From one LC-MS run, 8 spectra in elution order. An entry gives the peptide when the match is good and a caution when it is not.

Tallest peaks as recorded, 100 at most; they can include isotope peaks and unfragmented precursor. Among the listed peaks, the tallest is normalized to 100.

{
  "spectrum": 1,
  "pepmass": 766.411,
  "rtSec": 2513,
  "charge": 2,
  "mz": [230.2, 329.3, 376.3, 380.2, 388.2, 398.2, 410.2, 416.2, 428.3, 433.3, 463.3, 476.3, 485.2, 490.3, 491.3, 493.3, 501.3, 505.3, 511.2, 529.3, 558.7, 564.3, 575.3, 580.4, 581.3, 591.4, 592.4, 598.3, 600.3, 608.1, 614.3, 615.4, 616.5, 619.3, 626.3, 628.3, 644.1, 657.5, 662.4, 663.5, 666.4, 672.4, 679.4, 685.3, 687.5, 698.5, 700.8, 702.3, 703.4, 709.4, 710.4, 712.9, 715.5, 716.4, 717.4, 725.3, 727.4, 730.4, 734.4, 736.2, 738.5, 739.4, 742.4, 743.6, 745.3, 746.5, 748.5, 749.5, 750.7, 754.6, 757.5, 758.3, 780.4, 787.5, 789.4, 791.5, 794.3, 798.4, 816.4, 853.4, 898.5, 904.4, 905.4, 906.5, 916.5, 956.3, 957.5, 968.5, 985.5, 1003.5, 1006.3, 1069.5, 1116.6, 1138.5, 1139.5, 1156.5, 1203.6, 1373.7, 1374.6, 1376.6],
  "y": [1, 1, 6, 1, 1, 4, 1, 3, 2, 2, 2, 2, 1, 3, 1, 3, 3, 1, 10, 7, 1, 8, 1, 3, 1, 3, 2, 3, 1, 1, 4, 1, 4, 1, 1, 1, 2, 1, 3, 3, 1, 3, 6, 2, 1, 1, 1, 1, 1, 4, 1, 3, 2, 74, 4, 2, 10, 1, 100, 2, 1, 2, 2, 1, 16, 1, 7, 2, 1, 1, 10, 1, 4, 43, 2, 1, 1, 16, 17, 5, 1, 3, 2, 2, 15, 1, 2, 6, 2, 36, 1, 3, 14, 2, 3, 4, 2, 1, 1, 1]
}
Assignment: TSGGLLSEAPNEK[TMT6plex]
Probability: 99%
Peak assignments: 376.3 is y1; 398.2 is b5-18; 416.2 is b5; 493.3 is y7-18^2; 501.3 is a6; 511.2 is b6-18; 529.3 is b6; 598.3 is b7-18; 672.4 is y11^2; 716.4 is y4; 727.4 is b8-18; 745.3 is b8; 746.5 is b8 iso1; 757.5 is p-18^2; 787.5 is y5; 798.4 is b9-18; 816.4 is b9; 916.5 is y6; 1003.5 is y7; 1116.6 is y8; 1139.5 is b12-17; 1156.5 is b12

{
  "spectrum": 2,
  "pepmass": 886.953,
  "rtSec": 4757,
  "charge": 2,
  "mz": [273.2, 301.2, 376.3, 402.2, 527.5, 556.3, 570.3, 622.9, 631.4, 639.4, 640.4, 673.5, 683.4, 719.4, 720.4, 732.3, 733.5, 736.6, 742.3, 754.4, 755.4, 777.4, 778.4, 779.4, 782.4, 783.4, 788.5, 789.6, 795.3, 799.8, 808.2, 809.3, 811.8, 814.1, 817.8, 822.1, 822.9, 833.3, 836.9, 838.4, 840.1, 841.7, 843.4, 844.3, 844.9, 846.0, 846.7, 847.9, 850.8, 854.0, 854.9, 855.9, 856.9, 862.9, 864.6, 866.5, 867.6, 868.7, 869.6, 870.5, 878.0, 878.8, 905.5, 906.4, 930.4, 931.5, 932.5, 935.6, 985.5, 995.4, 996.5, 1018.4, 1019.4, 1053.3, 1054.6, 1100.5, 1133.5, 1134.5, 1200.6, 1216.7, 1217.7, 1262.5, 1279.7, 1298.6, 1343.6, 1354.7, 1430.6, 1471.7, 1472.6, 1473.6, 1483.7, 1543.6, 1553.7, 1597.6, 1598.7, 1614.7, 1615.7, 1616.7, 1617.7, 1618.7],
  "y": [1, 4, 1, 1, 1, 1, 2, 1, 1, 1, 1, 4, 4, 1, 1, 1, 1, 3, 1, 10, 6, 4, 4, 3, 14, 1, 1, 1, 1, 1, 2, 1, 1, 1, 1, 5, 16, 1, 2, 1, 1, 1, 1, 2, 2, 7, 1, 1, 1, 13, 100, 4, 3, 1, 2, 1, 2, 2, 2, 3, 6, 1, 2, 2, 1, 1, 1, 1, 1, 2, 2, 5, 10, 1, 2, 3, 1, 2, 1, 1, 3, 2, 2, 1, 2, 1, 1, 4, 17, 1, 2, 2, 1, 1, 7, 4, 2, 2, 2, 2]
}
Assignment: [TMT6plex]-APIQ[Deamidated]DIWYHEDR
Probability: 55%
Competing matches: [TMT6plex]-APIQDIWYHEDR isolated at M+1 (25%)
Peak assignments (top candidate): 301.2 is b1; 755.4 is b5; 878.0 is p-18^2; 905.5 is y6; 906.4 is y6 iso1; 1018.4 is y7; 1054.6 is b7; 1217.7 is b8; 1262.5 is y9; 1472.6 is y11; 1473.6 is y11 iso1; 1483.7 is b10; 1598.7 is b11

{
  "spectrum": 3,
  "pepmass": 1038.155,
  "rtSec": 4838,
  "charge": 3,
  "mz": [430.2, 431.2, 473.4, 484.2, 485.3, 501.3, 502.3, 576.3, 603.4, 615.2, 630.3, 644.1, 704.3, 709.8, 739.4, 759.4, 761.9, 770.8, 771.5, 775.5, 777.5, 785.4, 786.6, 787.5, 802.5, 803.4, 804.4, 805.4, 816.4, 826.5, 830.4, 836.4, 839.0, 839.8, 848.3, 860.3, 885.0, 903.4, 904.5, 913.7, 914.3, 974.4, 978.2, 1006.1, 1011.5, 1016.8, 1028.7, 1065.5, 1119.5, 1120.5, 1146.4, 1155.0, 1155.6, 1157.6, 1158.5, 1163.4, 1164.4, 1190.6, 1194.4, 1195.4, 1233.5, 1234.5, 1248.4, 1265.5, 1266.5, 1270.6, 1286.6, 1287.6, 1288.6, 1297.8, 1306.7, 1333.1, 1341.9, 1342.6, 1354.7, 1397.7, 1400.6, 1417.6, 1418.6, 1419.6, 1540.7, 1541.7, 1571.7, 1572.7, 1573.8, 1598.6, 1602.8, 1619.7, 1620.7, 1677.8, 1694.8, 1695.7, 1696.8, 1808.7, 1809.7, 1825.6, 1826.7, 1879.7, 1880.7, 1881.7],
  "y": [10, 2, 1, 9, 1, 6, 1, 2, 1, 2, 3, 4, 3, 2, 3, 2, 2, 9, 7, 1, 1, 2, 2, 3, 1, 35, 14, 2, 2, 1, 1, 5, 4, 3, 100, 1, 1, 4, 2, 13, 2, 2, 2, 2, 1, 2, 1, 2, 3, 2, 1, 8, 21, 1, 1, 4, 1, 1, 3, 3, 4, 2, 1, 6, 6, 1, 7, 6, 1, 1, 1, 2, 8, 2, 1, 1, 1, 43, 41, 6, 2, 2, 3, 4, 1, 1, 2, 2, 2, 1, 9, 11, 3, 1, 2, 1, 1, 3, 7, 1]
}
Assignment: [TMT6plex]-M[Oxidation]PETVPQEEMPGPPLNSESGEEAPTGR isolated at M+1
Probability: 90%
Competing matches: [TMT6plex]-M[Oxidation]PETVPQEEMPGPPLN[Deamidated]SESGEEAPTGR (5%)
Peak assignments (top candidate): 430.2 is y4; 431.2 is y4 iso1; 484.2 is y5-17; 485.3 is y5-17 iso1; 501.3 is y5; 502.3 is y5 iso1; 630.3 is y6; 704.3 is b4; 770.8 is y15^2; 803.4 is b5; 804.4 is b5 iso1; 816.4 is y8; 839.0 is y17-18^2; 848.3 is y17^2; 903.4 is y9; 913.7 is y18^2; 1119.5 is y11; 1120.5 is y11 iso1; 1155.0 is y22^2; 1233.5 is y12; 1234.5 is y12 iso1; 1286.6 is b9; 1287.6 is b9 iso1; 1341.9 is b23^2; 1417.6 is b10; 1418.6 is b10 iso1; 1540.7 is y15; 1541.7 is y15 iso1; 1571.7 is b12; 1694.8 is y17; 1695.7 is y17 iso1

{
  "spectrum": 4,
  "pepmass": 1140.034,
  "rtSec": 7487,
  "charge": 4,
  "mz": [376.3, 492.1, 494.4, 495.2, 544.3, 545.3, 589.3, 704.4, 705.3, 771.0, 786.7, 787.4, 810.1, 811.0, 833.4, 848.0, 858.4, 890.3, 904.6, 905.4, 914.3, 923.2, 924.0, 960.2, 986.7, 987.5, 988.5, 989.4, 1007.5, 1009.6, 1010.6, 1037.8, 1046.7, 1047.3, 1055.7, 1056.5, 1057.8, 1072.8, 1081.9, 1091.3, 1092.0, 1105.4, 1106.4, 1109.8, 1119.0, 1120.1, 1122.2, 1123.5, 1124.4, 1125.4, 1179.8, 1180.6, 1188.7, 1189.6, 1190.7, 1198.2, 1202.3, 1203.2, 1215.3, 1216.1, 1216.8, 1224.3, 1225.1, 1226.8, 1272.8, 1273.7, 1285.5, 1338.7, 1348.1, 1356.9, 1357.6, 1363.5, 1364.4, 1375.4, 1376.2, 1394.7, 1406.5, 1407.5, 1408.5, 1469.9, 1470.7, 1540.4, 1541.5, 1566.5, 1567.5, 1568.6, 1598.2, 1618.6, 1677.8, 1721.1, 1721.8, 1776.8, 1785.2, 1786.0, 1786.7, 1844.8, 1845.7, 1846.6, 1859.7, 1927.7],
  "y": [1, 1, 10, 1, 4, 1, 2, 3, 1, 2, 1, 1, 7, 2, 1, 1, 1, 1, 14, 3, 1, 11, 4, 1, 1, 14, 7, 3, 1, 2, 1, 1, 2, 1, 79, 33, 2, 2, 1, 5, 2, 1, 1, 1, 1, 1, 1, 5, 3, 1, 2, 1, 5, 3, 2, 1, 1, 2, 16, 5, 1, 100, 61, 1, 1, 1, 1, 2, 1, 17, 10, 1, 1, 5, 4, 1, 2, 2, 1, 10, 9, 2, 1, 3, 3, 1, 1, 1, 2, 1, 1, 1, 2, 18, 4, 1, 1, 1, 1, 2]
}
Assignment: [TMT6plex]-EDDPC[Carbamidomethyl]ANAEGHDPGLPLGSLTAPPAPEPSAC[Carbamidomethyl]SEPGEC[Carbamidomethyl]PAK[TMT6plex] isolated at M+1
Probability: 90%
Peak assignments: 494.4 is y7^2; 544.3 is y3; 545.3 is y3 iso1; 589.3 is b3; 704.4 is y4; 705.3 is y4 iso1; 810.1 is y13^2; 904.6 is b15^2; 923.2 is y15^2; 987.5 is y7; 988.5 is y7 iso1; 1009.6 is b17^2; 1055.7 is y18^2; 1091.3 is y19^2; 1188.7 is b21^2; 1215.3 is b22-18^2; 1224.3 is b22^2; 1356.9 is b25^2; 1375.4 is y25^2; 1469.9 is b27^2; 1566.5 is y29^2

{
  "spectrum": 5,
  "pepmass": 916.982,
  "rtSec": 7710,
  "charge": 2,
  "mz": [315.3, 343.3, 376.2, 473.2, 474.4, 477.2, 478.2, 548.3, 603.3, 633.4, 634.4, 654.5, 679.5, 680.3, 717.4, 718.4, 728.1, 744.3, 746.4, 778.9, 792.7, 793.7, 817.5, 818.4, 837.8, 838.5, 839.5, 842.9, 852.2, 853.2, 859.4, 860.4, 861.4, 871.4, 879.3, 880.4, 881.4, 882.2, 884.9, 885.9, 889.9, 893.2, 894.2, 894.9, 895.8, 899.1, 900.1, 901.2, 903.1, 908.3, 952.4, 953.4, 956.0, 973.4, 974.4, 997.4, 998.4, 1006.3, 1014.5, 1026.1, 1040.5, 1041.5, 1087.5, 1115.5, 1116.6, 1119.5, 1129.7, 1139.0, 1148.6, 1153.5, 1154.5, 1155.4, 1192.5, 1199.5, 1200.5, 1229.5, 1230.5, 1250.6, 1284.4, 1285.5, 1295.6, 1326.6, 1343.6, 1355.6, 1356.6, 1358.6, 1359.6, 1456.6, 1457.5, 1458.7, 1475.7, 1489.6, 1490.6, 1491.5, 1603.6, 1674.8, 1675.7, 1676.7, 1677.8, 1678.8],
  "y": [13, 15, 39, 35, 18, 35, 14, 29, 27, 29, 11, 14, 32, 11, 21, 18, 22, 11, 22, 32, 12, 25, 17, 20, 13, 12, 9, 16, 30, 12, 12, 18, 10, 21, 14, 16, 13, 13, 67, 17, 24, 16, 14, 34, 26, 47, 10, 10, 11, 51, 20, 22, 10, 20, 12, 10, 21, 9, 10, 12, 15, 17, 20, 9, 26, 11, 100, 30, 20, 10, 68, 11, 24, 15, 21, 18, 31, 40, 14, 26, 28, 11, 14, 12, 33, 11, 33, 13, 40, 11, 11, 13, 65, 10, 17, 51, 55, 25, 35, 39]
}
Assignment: [TMT6plex]-IMENYC[Carbamidomethyl]LMATK[TMT6plex] isolated at M+1
Probability: 90%
Peak assignments: 315.3 is a1; 343.3 is b1; 376.2 is y1; 477.2 is y2; 478.2 is y2 iso1; 548.3 is y3; 603.3 is b3; 679.5 is y4; 680.3 is y4 iso1; 717.4 is b4; 880.4 is b5; 908.3 is p-17^2; 952.4 is y6; 1040.5 is b6; 1115.5 is y7; 1153.5 is b7; 1229.5 is y8; 1284.4 is b8; 1355.6 is b9; 1358.6 is y9; 1456.6 is b10; 1489.6 is y10

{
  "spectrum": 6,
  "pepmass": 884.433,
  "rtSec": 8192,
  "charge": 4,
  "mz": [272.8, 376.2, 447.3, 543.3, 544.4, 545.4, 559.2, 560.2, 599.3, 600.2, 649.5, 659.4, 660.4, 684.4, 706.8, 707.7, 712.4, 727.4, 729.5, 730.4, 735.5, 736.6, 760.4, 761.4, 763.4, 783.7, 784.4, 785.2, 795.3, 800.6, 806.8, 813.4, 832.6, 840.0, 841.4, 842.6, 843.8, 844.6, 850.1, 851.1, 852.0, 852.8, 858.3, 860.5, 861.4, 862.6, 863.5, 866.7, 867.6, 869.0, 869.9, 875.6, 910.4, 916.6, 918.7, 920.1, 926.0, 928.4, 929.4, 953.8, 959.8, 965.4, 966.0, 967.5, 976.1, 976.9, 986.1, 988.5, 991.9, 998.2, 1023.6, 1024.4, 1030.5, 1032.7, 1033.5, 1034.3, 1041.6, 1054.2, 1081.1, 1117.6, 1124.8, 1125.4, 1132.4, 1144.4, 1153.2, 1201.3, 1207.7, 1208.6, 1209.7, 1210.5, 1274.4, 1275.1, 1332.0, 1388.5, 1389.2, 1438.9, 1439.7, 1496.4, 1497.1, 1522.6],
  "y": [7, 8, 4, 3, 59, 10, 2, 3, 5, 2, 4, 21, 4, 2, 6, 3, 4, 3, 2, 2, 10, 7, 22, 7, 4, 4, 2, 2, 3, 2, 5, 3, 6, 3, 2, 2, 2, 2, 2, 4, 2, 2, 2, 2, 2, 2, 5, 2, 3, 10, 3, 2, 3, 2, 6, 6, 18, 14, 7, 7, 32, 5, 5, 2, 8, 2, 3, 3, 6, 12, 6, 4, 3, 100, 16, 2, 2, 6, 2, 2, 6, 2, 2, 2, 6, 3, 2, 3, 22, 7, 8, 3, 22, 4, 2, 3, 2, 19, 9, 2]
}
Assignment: [TMT6plex]-ELASVN[Deamidated]GHSGDDGPPGDDLPSGIEDITDPAK[TMT6plex]
Probability: 85%
Peak assignments: 376.2 is y1; 447.3 is y2; 543.3 is b3; 544.4 is y3; 545.4 is y3 iso1; 659.4 is y4; 660.4 is y4 iso1; 729.5 is b5; 735.5 is b13^2; 760.4 is y5; 761.4 is y5 iso1; 976.1 is b18^2 or y17-18^2; 988.5 is y7; 998.2 is y28^3; 1032.7 is b19^2; 1081.1 is b20^2; 1125.4 is b9; 1153.2 is b22^2; 1209.7 is b23^2; 1274.4 is b24^2; 1332.0 is b25^2; 1496.4 is b28^2; 1497.1 is y28^2

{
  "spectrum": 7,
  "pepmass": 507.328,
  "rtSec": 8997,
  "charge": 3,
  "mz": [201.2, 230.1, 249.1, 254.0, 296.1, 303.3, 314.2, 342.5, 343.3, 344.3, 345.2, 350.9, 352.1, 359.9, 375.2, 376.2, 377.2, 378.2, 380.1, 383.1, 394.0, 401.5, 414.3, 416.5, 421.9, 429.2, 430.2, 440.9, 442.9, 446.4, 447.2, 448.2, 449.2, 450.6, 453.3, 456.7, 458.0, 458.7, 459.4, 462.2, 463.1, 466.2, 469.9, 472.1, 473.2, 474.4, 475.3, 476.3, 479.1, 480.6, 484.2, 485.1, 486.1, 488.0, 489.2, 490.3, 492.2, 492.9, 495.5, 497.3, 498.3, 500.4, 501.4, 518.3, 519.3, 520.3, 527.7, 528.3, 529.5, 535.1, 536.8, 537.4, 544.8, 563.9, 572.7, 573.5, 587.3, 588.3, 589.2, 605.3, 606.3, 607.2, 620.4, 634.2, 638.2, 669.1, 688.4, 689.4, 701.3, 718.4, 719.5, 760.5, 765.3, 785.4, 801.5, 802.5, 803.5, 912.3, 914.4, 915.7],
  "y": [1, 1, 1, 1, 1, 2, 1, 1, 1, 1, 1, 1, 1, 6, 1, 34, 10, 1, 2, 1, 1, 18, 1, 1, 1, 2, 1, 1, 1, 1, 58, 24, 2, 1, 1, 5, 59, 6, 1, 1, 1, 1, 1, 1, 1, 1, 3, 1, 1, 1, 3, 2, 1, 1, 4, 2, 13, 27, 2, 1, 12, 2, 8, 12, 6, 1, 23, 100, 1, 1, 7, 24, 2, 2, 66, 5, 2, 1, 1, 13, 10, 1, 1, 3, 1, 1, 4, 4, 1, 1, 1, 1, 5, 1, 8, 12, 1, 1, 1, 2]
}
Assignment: [TMT6plex]-VPYVIISAAK[TMT6plex] isolated at M+1
Probability: 98%
Peak assignments: 303.3 is y4^2; 359.9 is y5^2; 376.2 is y1; 377.2 is y1 iso1; 401.5 is b5^2; 447.2 is y2; 448.2 is y2 iso1; 458.0 is b6^2; 492.2 is b7-18^2; 518.3 is y3; 528.3 is b8-18^2; 536.8 is b8^2; 572.7 is b9^2; 605.3 is y4; 688.4 is b4; 801.5 is b5

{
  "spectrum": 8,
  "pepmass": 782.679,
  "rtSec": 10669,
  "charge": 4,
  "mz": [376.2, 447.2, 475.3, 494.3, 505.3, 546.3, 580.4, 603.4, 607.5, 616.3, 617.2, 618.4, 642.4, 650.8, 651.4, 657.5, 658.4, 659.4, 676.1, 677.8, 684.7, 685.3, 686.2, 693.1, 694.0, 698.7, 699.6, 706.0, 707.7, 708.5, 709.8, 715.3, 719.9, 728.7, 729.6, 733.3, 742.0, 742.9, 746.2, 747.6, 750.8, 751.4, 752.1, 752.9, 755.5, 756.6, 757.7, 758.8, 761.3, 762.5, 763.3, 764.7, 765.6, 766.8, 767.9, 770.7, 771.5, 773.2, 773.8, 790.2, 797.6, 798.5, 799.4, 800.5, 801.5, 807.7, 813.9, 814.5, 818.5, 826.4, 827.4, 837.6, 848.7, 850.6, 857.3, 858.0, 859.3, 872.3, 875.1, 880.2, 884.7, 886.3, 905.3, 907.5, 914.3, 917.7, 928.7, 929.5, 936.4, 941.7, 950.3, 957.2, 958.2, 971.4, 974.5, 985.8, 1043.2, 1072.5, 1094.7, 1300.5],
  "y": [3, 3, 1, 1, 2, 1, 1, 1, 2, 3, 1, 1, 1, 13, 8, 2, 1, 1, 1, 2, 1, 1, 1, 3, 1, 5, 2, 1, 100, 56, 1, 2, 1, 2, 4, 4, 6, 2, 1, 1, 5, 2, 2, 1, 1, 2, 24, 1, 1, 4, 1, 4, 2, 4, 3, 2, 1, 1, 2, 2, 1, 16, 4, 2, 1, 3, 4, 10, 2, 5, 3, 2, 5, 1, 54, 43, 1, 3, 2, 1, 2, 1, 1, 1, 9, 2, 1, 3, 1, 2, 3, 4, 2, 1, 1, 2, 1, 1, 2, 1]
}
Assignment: [TMT6plex]-EQEPIMDNNISLVPFERPAVIEK[TMT6plex] isolated at M+1
Probability: 98%
Peak assignments: 376.2 is y1; 505.3 is y2; 616.3 is b3; 617.2 is b3 iso1; 650.8 is b9^2; 707.7 is b10^2 or y10^2; 757.7 is y11^2; 798.5 is b12-18^2 or a5; 813.9 is y12^2; 826.4 is b5; 827.4 is b5 iso1; 857.3 is b13^2 or y13^2; 914.3 is y14^2

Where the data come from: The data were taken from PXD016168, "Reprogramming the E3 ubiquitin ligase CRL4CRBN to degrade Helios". Organism: Homo sapiens. Recorded for this sample: run type: fraction series; strain: Jurkat; material: cells; health: T-cell acute lymphoblastic leukemia cell line; time: 4 hours; tmt channels: vehicle (DMSO) x3, ALV1 1 µM, ALV2 1 µM; fraction: 6. Proteolysis: trypsin. Recorded with CID fragmentation (instrument: Orbitrap Fusion Lumos). Expect fragment mass errors of up to 0.5 m/z.